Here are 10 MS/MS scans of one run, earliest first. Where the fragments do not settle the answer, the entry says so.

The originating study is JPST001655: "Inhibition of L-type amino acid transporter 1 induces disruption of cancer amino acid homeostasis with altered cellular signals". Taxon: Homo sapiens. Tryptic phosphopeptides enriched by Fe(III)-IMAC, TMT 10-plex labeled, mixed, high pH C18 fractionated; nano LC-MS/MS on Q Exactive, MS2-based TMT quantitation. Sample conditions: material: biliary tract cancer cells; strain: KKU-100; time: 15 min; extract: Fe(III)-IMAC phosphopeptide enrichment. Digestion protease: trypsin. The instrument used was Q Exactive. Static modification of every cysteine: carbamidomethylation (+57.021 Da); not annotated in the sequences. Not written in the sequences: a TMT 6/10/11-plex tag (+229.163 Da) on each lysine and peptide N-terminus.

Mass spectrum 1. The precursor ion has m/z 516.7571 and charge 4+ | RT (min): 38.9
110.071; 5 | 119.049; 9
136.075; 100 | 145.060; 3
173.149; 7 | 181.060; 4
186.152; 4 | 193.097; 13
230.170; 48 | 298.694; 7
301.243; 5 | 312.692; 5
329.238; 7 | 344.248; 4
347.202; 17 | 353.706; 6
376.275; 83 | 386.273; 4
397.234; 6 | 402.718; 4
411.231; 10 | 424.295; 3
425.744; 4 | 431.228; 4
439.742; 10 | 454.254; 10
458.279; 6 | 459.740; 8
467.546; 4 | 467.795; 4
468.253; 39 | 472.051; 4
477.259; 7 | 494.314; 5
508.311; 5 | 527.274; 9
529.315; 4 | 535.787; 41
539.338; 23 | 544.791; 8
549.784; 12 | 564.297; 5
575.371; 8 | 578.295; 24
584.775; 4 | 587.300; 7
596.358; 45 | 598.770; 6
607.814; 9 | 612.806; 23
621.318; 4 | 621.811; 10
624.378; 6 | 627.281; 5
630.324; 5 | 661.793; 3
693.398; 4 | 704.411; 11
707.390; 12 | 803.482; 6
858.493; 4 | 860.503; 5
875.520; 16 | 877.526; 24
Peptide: RTHS[+79.9663]QGGYGSQGYK
Match probability: 99%
Interpreted peaks: imm H (110.071), imm Y (136.075), int GS (145.060), tag ion (230.170), b3++ (312.692), b4-H3PO4++ (347.202), y1+ (376.275), b1+ (386.273), b5-H3PO4++ (411.231), b6-H3PO4++ (439.742), b7-H3PO4++ (468.253), y2+ (539.338), b8-H3PO4++ (549.784), b9-H3PO4++ (578.295), y3+ (596.358), b8++ (598.770), b10-H3PO4++ (621.811), b3+ (624.378), b9++ (627.281), b10-H2O++ (661.793), b4-H3PO4+ (693.398), y4-NH3+ (707.390)

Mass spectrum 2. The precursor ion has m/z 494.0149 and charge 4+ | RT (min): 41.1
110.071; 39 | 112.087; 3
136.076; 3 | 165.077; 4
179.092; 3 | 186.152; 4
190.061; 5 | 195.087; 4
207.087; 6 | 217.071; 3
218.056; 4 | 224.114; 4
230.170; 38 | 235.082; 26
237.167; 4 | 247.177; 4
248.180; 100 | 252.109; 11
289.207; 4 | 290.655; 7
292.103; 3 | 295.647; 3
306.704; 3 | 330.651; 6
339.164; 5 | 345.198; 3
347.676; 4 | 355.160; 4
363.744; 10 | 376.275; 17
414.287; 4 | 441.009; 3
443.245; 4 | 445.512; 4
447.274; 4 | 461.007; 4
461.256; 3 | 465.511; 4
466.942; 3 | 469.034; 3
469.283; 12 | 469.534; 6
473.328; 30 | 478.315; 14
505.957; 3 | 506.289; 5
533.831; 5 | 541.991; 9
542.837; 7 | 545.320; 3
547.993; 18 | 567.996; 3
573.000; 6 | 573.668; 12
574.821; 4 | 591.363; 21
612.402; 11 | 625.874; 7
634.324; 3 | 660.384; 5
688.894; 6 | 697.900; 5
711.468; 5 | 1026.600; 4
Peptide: NHGSS[+79.9663]PEQVVRPK
Match probability: 95%
Interpreted peaks: imm H (110.071), imm R-NH3 (112.087), tag ion (230.170), y2++ (237.167), y3-NH3++ (306.704), b5-H3PO4++ (347.676), int PEQ (355.160), y1+ (376.275), y5++ (414.287), y2+ (473.328), y6++ (478.315), y7-H2O++ (533.831), y7++ (542.837), y8++ (591.363), y3-NH3+ (612.402), y9-H3PO4++ (625.874), y11-H3PO4++ (697.900), y4-NH3+ (711.468)

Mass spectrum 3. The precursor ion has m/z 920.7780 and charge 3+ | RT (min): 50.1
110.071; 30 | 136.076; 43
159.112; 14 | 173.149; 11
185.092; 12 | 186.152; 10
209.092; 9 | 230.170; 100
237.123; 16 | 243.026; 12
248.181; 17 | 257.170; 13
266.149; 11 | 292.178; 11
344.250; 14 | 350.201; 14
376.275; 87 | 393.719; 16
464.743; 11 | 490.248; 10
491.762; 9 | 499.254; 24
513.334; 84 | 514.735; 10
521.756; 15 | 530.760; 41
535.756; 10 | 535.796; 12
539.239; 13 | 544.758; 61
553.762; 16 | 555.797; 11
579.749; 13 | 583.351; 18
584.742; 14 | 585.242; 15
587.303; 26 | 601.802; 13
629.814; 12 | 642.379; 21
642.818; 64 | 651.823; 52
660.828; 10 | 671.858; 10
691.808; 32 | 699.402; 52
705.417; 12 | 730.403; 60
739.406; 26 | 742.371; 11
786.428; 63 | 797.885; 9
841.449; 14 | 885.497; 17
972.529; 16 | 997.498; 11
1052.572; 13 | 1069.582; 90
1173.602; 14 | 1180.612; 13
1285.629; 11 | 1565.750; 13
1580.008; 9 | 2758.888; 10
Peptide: RAGS[+79.9663]SGNSCITYQPSVSGEHK
Match probability: 90%
Other possibilities: RAGSS[+79.9663]GNSCITYQPSVSGEHK - 5%
The site of the modification is ambiguous.
Interpreted peaks, assuming the first: imm H (110.071), imm Y (136.076), int PS (185.092), tag ion (230.170), y2++ (257.170), b4-H3PO4++ (292.178), y4++ (350.201), y1+ (376.275), y5++ (393.719), b8-H3PO4++ (464.743), y2+ (513.334), b9-H3PO4++ (544.758), b4-H3PO4+ (583.351), b9-H2O++ (584.742), b9-H2O++ iso1 (585.242), y3+ (642.379), b11-H3PO4++ (651.823), y10-H2O++ (671.858), b11-H2O++ (691.808), y4+ (699.402), y5+ (786.428), b7-H3PO4+ (841.449), y6+ (885.497), y7+ (972.529), y8+ (1069.582), y9-NH3+ (1180.612)

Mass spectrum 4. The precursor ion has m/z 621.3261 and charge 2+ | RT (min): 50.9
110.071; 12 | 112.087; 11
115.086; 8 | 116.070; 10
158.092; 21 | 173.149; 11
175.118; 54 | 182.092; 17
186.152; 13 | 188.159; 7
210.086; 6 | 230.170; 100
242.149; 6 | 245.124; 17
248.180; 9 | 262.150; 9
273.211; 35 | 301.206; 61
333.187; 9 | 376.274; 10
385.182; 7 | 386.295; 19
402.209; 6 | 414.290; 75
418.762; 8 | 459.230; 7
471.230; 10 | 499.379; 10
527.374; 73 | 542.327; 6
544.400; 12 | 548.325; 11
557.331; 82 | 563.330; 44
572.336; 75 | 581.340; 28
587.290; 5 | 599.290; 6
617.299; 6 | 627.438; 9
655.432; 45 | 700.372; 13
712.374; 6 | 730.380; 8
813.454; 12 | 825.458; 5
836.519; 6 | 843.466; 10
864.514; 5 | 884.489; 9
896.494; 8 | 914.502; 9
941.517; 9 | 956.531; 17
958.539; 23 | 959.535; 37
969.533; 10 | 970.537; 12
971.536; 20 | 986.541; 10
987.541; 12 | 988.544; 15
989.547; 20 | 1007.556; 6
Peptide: ALLQSS[+79.9663]ASR
Match probability: 95%
Other possibilities: ALLQS[+79.9663]SASR - 5%
The site of the modification is ambiguous.
Interpreted peaks, assuming the first: imm R-NH3 (112.087), y1-NH3+ (158.092), y1+ (175.118), tag ion (230.170), int LQ (242.149), y2-NH3+ (245.124), y2+ (262.150), a1+ (273.211), b1+ (301.206), y3+ (333.187), a2+ (386.295), y4-H3PO4+ (402.209), b2+ (414.290), y8++ (471.230), a3+ (499.379), b3+ (527.374), parent-H3PO4++ (572.336), y6-H3PO4+ (617.299), a4+ (627.438), b4+ (655.432), y7-H3PO4+ (730.380), y8-H3PO4+ (843.466)

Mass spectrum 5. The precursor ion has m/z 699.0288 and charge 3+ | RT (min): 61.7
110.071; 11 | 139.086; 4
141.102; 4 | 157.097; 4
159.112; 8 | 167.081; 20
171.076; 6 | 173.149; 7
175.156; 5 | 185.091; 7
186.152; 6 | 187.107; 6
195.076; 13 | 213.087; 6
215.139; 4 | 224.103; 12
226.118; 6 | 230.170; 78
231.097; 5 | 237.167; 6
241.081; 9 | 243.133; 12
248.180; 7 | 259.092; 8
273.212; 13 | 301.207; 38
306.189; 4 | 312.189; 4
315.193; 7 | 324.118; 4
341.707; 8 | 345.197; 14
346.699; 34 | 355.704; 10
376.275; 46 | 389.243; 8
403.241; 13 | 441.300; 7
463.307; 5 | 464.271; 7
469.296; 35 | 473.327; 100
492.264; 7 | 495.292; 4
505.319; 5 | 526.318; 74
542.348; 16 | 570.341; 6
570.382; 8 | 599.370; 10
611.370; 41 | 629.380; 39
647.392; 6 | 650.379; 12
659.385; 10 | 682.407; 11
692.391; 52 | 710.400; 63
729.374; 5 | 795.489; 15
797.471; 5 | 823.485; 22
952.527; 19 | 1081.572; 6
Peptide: APAGPSLEETSVSS[+79.9663]PK
Match probability: 95%
Interpreted peaks: int PS-CO (157.097), int SV-CO (159.112), int PS-H2O (167.081), int PS (185.091), int SV (187.107), int ET-H2O (213.087), int LE-CO (215.139), int PAG (226.118), tag ion (230.170), int ET (231.097), y2++ (237.167), int EE-H2O (241.081), int LE (243.133), int EE (259.092), a1+ (273.212), b1+ (301.207), y4-H3PO4++ (315.193), y1+ (376.275), a3+ (441.300), b3+ (469.296), y2+ (473.327), b4+ (526.318), y3-H3PO4+ (542.348), y4-H3PO4+ (629.380), a6+ (682.407), b6-H2O+ (692.391), b6+ (710.400), a7+ (795.489), b7+ (823.485), b8+ (952.527), b9+ (1081.572)

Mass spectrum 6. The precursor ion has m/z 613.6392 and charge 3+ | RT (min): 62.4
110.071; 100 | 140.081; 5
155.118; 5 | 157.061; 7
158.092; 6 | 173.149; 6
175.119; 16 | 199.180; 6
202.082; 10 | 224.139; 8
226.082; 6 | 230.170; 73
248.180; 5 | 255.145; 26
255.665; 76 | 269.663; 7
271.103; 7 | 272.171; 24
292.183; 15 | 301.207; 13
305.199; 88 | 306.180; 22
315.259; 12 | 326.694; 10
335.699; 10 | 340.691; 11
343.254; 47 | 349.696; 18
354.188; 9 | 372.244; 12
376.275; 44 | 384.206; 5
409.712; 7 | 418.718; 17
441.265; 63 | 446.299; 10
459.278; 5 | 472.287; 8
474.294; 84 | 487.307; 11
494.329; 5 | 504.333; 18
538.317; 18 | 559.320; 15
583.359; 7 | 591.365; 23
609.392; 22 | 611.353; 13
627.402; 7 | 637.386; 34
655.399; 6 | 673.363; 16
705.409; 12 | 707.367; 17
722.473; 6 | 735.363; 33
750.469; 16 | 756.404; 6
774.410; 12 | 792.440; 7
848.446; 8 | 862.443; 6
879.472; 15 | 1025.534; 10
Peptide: LMHS[+79.9663]SSLTNSSIPR
Match probability: 50%
Other possibilities: LMHSS[+79.9663]SLTNSSIPR - 45%; LMHSSS[+79.9663]LTNSSIPR - 5%
The site of the modification is ambiguous.
Interpreted peaks, assuming the first: imm H (110.071), y1-NH3+ (158.092), y1+ (175.119), tag ion (230.170), y2-NH3+ (255.145), y2+ (272.171), b3++ (306.180), a1+ (315.259), b4-H3PO4++ (340.691), b1+ (343.254), b5-H3PO4++ (384.206), a2+ (446.299), y4+ (472.287), b2+ (474.294), y5+ (559.320), a3+ (583.359), b3+ (611.353), y6+ (673.363), y7-H2O+ (756.404), y7+ (774.410)

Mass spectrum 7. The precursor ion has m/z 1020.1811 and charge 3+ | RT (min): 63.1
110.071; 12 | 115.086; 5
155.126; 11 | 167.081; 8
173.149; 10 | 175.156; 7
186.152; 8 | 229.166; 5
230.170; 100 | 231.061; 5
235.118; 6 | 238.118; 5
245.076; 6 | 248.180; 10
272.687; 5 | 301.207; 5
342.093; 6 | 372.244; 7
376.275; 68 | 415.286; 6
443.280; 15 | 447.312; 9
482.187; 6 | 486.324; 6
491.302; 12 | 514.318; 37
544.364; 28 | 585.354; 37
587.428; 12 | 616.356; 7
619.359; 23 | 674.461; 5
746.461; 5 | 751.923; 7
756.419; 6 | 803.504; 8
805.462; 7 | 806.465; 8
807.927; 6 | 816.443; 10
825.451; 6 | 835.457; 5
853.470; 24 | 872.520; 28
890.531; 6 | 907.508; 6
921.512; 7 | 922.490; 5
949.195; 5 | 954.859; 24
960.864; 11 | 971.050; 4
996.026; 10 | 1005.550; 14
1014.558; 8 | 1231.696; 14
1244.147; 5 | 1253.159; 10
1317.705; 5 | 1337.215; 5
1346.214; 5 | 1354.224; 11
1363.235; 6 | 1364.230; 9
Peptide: KSES[+79.9663]PFRETEPLVS[+79.9663]PHQDK
Match probability: 85%
Other possibilities: KSESPFRET[+79.9663]EPLVS[+79.9663]PHQDK - 15%
The site of the modification is ambiguous.
Interpreted peaks, assuming the first: imm H (110.071), tag ion (230.170), y1+ (376.275), y2+ (491.302), b1+ (587.428), y9-H3PO4++ (616.356), y3+ (619.359), b2+ (674.461), b9-H3PO4++ (751.923), y4+ (756.419), b3+ (803.504), b10-H3PO4++ (816.443), y5-H2O+ (835.457), y5+ (853.470), b4-H3PO4+ (872.520), b12-H3PO4++ (921.512), y6-H3PO4+ (922.490), b13-H3PO4++ (971.050), y15-H3PO4++ (996.026), y9-H3PO4+ (1231.696)

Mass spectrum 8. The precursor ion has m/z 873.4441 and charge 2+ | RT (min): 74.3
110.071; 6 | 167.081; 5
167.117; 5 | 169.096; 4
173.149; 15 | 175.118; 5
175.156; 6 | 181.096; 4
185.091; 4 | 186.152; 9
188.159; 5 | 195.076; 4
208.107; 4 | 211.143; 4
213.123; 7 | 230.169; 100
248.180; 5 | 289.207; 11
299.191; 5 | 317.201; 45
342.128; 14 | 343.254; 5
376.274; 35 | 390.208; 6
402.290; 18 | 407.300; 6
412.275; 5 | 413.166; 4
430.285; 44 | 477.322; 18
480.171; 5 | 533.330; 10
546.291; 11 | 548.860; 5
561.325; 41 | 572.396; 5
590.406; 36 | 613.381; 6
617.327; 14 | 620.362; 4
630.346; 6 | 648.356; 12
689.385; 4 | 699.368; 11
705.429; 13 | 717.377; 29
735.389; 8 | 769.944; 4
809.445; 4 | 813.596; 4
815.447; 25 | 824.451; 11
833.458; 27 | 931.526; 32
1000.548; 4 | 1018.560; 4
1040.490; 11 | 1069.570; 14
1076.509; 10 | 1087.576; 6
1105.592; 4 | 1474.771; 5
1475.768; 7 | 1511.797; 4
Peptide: SLMSS[+79.9663]PEDLTK
Match probability: 95%
Interpreted peaks: tag ion (230.169), a1+ (289.207), b1+ (317.201), int PED (342.128), y1+ (376.274), a2+ (402.290), b2-H2O+ (412.275), b2+ (430.285), y2+ (477.322), a3+ (533.330), b3+ (561.325), y3-H2O+ (572.396), y3+ (590.406), a4+ (620.362), b4-H2O+ (630.346), b4+ (648.356), y4+ (705.429), b5-H3PO4+ (717.377), parent-H3PO4++ (824.451), y6+ (931.526), y7-H3PO4+ (1000.548), y8-H3PO4+ (1087.576)

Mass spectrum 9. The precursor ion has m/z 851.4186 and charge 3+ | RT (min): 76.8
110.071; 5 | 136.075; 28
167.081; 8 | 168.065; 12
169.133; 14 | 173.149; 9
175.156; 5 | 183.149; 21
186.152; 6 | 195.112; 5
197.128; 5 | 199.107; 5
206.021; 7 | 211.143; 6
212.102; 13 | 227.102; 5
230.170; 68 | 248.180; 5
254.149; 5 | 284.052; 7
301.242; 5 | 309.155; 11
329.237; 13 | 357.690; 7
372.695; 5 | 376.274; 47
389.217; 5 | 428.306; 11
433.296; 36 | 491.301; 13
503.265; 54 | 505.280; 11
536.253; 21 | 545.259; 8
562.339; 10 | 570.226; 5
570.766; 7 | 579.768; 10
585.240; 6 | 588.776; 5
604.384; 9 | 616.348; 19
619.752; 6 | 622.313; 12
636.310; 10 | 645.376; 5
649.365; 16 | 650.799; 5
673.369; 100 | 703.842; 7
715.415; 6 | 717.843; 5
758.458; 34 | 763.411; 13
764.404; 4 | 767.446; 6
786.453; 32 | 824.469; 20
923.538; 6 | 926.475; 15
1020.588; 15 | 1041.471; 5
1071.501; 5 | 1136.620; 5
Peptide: SDRGS[+79.9663]GQGDSLYPVGYLDK
Match probability: 65%
Other possibilities: S[+79.9663]DRGSGQGDSLYPVGYLDK - 35%
The site of the modification is ambiguous.
Interpreted peaks, assuming the first: imm Y (136.075), tag ion (230.170), int PVG (254.149), b5-H3PO4++ (357.690), y1+ (376.274), y2+ (491.301), b9-H3PO4++ (536.253), b10-H3PO4++ (579.768), b9++ (585.240), y3+ (604.384), b10-H2O++ (619.752), b11-H3PO4++ (636.310), b12-H3PO4++ (717.843), y4+ (767.446), y5+ (824.469), y6+ (923.538), y7+ (1020.588), b9-H3PO4+ (1071.501)

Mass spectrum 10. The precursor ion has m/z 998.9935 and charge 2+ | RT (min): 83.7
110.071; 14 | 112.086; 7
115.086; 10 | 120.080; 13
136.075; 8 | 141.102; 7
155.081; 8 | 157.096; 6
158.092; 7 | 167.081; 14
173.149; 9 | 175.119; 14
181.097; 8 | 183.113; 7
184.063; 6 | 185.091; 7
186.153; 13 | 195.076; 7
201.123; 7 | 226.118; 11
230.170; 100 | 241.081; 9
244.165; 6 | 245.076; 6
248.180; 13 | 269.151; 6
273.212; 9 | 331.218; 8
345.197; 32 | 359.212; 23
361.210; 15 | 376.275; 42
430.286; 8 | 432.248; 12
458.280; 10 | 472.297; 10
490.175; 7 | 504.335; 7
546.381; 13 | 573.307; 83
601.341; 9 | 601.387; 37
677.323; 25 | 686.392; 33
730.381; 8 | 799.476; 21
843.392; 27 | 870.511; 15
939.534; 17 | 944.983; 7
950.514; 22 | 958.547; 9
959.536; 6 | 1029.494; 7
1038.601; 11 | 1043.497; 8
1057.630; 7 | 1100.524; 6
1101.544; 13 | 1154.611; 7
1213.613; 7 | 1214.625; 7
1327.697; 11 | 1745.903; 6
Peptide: DLDLLASVPS[+79.9663]PSSSGSR
Match probability: 90%
Other possibilities: DLDLLAS[+79.9663]VPSPSSSGSR - 5%
The site of the modification is ambiguous.
Interpreted peaks, assuming the first: imm R-NH3 (112.086), y1-NH3+ (158.092), y1+ (175.119), tag ion (230.170), b1+ (345.197), a2+ (430.286), b2+ (458.280), b3+ (573.307), y7+ (677.323), b4+ (686.392), b5+ (799.476), y9-H3PO4+ (843.392), b6+ (870.511), b7-H2O+ (939.534), y11-H3PO4+ (1029.494), b8-H2O+ (1038.601), y12-H3PO4+ (1100.524), y13-H3PO4+ (1213.613), y13-H3PO4+ iso1 (1214.625)